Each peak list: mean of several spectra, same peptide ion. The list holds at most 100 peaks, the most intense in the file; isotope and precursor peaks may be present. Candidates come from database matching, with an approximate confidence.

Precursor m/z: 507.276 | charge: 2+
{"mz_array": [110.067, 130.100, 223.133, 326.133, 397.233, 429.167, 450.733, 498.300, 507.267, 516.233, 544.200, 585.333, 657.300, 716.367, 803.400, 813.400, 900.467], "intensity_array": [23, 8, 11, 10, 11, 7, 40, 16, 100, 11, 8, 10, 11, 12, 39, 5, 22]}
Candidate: IPSMSTHIK
Estimated probability: 0.99
Not ruled out: n/a
Modified residues: none
Formula: C44H76N12O13S
Backbone bonds with an ion: 5 of 8
Order taken from the database: T6-K9
Ion assignments:
507.267 → precursor++
450.733 → y8++
803.400 → y7
900.467 → y8
498.300 → y4
716.367 → y6
516.233 → b5
585.333 → y5

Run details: The biological material was derived from Rattus norvegicus. Fragmentation: CID.